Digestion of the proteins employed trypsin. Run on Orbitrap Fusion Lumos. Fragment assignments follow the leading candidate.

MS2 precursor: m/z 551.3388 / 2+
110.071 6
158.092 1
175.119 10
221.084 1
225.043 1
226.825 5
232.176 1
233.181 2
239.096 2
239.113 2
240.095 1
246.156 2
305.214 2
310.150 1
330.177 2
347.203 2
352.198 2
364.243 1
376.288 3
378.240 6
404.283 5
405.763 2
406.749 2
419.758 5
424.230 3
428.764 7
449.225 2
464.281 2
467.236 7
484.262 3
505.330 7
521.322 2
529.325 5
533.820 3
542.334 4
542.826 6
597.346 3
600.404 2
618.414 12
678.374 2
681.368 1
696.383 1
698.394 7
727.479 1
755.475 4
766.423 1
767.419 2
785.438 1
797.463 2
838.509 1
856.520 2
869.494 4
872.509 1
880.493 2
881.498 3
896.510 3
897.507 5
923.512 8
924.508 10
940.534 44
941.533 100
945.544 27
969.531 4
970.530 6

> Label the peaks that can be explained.
immonium H = 110.071, y1-NH3 = 158.092, y1 = 175.119, y2 = 246.156, cleaved tag = 305.214, int. HTA = 310.150, y3-NH3 = 330.177, y3 = 347.203, int. TIH = 352.198, a1 = 376.288, b4 2+ = 378.240, b1 = 404.283, b5-H2O 2+ = 419.758, b5 2+ = 428.764, b6 2+ = 464.281, y4-NH3 = 467.236, y4 = 484.262, b2 = 505.330, prec-H2O 2+ = 542.334, prec-NH3 2+ = 542.826, y5 = 597.346, b3-H2O = 600.404, b3 = 618.414, y6-NH3 = 681.368, y6 = 698.394, a4 = 727.479, b4 = 755.475, b5-H2O = 838.509, b5 = 856.520

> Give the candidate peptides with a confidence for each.
[TMTpro]-VTIHTAR, 99%

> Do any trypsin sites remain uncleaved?
The peptide contains none.